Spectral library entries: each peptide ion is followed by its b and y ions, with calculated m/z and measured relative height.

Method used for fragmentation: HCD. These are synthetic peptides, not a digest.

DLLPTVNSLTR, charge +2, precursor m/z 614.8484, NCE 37
175.119 70 y(1)
229.118 460 b(2)
276.167 20 y(2)
342.202 30 b(3)
389.251 20 y(3)
444.251 180 y(8)++
476.283 60 y(4)
590.326 190 y(5)
689.394 220 y(6)
790.442 290 y(7)
887.495 999 y(8)
1000.579 40 y(9)

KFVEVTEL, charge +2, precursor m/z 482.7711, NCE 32
132.102 999 y(1)
261.145 80 y(2)
276.171 70 b(2)
352.703 30 b(6)++
362.192 70 y(3)
375.239 200 b(3)
504.282 470 b(4)
603.350 420 b(5)
704.398 260 b(6)
833.440 300 b(7)

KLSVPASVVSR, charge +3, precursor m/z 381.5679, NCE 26
175.119 130 y(1)
230.648 30 y(4)++
242.186 20 b(2)
262.151 250 y(2)
263.173 80 b(5)++
358.208 70 y(7)++
361.219 999 y(3)
428.287 609 b(4)
460.288 280 y(4)
547.320 529 y(5)
596.377 160 b(6)
618.357 130 y(6)
683.409 180 b(7)
782.477 20 b(8)

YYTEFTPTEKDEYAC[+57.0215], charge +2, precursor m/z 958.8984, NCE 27
179.048 649 y(1)
250.086 519 y(2)
327.134 300 b(2)
413.149 100 y(3)
428.182 160 b(3)
556.732 30 y(9)++
557.224 120 b(4)
607.256 50 y(10)++
688.306 10 b(11)++
704.293 70 b(5)
752.828 30 b(12)++
785.313 100 y(6)
795.835 10 y(13)++
805.340 100 b(6)
834.359 20 b(13)++
869.878 20 b(14)++
914.356 60 y(7)
1015.404 50 y(8)
1112.456 999 y(9)
1132.483 20 b(9)
1213.504 360 y(10)
1360.573 190 y(11)
1375.605 20 b(11)
1489.615 70 y(12)
1504.648 110 b(12)
1590.663 110 y(13)
1667.711 90 b(13)
1738.748 60 b(14)

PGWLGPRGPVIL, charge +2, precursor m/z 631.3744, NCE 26
132.102 50 y(1)
155.081 90 b(2)
245.186 240 y(2)
341.161 490 b(3)
454.245 270 b(4)
459.751 60 b(9)++
509.285 999 b(10)++
511.266 100 b(5)
554.337 50 y(10)++
565.827 929 b(11)++
751.482 210 y(7)
808.504 779 y(8)
921.588 260 y(9)
1017.563 360 b(10)
1107.667 70 y(10)
1130.647 80 b(11)
1164.689 100 y(11)

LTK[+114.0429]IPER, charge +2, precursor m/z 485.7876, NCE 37
175.119 290 y(1)
215.139 50 b(2)
304.162 30 y(2)
378.722 30 y(5)++
401.214 999 y(3)
429.246 60 y(6)++
457.277 130 b(3)
514.298 579 y(4)
756.436 460 y(5)
857.484 310 y(6)

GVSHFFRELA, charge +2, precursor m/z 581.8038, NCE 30
157.097 160 b(2)
203.139 30 y(2)
244.129 40 b(3)
338.166 10 b(6)++
381.188 160 b(4)
416.217 90 b(7)++
460.243 829 y(7)++
480.738 430 b(8)++
488.283 140 y(4)
503.759 929 y(8)++
528.257 140 b(5)
537.280 410 b(9)++
553.293 70 y(9)++
635.351 549 y(5)
675.325 30 b(6)
782.420 999 y(6)
831.426 20 b(7)
919.478 200 y(7)
960.469 60 b(8)
1006.510 320 y(8)